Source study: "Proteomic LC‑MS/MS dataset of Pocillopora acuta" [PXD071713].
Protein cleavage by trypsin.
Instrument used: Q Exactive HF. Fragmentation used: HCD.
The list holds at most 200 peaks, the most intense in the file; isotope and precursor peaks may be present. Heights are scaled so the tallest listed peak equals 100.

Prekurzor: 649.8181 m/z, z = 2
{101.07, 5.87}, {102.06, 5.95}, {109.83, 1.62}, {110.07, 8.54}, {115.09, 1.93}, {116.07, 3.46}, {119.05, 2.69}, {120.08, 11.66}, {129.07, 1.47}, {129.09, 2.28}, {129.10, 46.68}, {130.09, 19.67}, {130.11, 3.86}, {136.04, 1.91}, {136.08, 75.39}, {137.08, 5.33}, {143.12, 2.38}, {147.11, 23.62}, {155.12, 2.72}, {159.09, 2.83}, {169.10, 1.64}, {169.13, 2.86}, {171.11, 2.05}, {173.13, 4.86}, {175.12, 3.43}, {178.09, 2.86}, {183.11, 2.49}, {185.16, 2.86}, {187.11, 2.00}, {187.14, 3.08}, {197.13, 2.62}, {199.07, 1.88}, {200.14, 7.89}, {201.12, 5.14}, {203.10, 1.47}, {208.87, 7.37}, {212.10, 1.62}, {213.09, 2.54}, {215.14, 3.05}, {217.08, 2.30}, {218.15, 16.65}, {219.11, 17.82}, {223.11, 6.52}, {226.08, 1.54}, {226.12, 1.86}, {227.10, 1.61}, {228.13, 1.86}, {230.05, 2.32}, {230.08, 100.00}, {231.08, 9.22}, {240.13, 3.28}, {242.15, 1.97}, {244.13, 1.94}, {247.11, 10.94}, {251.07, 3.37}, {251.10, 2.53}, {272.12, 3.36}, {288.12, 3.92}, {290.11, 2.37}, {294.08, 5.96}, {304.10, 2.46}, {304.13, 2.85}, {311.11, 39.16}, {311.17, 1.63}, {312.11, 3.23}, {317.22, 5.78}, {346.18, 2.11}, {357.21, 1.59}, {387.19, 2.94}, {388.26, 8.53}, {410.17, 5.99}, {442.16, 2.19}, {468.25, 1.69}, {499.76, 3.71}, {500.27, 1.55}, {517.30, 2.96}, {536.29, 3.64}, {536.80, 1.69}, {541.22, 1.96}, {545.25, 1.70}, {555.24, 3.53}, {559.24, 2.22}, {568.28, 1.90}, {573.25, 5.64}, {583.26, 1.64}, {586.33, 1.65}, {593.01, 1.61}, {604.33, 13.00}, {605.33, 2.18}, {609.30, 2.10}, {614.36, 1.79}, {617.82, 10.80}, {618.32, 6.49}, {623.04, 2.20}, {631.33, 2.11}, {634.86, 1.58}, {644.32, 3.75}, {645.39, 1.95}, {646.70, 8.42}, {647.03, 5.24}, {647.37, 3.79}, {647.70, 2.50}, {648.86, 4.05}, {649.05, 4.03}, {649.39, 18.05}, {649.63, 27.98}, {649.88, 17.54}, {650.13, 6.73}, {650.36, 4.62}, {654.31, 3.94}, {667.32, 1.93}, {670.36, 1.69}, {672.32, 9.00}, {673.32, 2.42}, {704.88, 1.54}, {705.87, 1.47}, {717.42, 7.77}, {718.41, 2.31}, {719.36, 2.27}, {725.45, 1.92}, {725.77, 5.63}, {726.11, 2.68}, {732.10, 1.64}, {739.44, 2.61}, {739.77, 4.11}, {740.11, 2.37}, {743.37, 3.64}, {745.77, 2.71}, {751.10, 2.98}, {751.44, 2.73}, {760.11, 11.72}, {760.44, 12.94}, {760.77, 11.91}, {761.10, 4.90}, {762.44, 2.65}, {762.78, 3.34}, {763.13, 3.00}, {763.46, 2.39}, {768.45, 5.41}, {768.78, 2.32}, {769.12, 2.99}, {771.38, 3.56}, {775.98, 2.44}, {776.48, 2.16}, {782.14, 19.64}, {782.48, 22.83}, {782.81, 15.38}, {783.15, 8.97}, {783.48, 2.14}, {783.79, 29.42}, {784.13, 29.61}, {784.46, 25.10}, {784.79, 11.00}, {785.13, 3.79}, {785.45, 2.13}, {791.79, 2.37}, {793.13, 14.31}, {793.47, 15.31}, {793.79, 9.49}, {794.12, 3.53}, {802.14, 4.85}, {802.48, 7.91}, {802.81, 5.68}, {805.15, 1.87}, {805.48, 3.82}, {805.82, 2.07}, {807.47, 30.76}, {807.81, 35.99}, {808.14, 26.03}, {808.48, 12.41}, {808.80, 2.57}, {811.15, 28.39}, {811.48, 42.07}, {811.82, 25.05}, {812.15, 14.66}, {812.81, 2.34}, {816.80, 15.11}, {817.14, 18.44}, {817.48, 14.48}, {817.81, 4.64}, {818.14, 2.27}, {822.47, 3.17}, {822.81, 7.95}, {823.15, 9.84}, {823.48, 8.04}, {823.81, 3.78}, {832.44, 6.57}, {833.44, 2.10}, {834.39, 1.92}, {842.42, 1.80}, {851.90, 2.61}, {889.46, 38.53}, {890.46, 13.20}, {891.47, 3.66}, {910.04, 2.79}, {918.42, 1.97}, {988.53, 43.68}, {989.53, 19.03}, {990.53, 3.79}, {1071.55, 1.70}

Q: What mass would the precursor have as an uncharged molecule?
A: 1297.622 Da; that is (m/z − 1.00728) times 2.

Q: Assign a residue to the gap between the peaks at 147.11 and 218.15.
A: Taking the difference yields 71.04, in agreement with alanine (A), residue mass 71.04.

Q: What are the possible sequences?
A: YM[Oxidation]VGDISEAVAK
Estimated probability: 99%
Runners-up: -

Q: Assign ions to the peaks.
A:
ion	m/z
y1 +K	147.11
y2 +A	218.15
y3 +V	317.22
y4 +A	388.26
y5 +E	517.30
y6 +S	604.33
y8 +DI	832.44
y9 +G	889.46
y10 +V	988.53
b2 +YM[Oxidation]	311.11
b3 +V	410.17
y1-H2O	129.10
y1-NH3	130.09
y2-H2O	200.14
y2-NH3	201.12
b2-CH4SO	247.11
b3-CH4SO	346.18
b9-CH4SO	918.42
p-CH4SO++	617.82
internal-AVA	242.15
internal-VGD	272.12
internal-SEA	288.12
internal-M[Oxidation]VG	304.13
internal-SEAV	387.19
immonium E	102.06
immonium Y	136.08
y1-H2O isotope	130.11
immonium Y isotope	137.08
b2 isotope	312.11
y6 isotope	605.33
p-CH4SO++ isotope	618.32
y8 isotope	833.44
y9 isotope	890.46
y9 2nd isotope	891.47
y10 isotope	989.53
y10 2nd isotope	990.53

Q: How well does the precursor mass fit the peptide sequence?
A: The m/z calculates to 649.8185, so the error is -0.6 ppm.

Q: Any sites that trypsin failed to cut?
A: None present.

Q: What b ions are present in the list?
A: b2 and b3.

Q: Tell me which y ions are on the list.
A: y1, y2, y3, y4, y5, y6, y8, y9 and y10.